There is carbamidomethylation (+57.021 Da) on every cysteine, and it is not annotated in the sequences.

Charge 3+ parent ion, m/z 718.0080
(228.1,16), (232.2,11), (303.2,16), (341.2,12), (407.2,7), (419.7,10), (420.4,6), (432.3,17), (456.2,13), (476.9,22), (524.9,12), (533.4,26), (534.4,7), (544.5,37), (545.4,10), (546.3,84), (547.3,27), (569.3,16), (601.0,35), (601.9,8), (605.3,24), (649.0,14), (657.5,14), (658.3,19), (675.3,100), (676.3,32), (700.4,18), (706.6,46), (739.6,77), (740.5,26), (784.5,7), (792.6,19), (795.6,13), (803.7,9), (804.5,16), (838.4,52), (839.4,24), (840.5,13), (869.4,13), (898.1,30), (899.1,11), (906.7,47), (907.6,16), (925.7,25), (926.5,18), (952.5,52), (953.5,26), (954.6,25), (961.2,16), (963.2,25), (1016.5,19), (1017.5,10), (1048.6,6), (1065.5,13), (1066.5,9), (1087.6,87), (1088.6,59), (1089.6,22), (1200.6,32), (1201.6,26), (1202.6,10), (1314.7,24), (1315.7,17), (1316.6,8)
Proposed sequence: (fo)-QALDLYHFALNYENEAGR - high, 90%
Chemical formula: C96H138N26O31 | Error: +0.0 ppm | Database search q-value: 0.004 | Source protein: Transcription regulatory protein SNF2 (SNF2, P22082) | Location: 1553-1570 | Protein's organism: Saccharomyces cerevisiae | Precursor neutral mass: 2151.002 Da
Interpreted peaks:
y6: 675.3
b9: 1087.6
y5: 546.3
b12 2+: 739.6
b9 iso1: 1088.6
y7: 838.4
y8: 952.5
y15 2+: 906.7
b9 2+: 544.5
b10 2+: 601.0
b10: 1200.6
y6 iso1: 676.3
y5 iso1: 547.3
y8 iso1: 953.5
b10 iso1: 1201.6
y9 2+: 533.4
b15 2+: 925.7
y16 2+: 963.2
y7 iso1: 839.4
b11: 1314.7
y8 2+: 476.9
b8: 1016.5
y13 2+: 792.6
b11 iso1: 1315.7
y4: 432.3
y3: 303.2
b5: 569.3
b16 2+: 961.2
b2: 228.1
b11-H2O 2+: 649.0
b4: 456.2
y9: 1065.5
b7: 869.4
b3: 341.2
y2: 232.2
b8 iso1: 1017.5
y7 2+: 419.7
y9 iso1: 1066.5
y9-NH3: 1048.6

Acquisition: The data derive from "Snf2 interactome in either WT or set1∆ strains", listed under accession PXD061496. The sample material stems from Saccharomyces cerevisiae. Sample details: material: Snf2-GFP affinity purification; extract: GFP nanobody pull-down, in-gel trypsin digest. The proteins were cleaved with trypsin. Mass spectrometer: Orbitrap Fusion. MS2 resolution: low (0.5 m/z tolerance).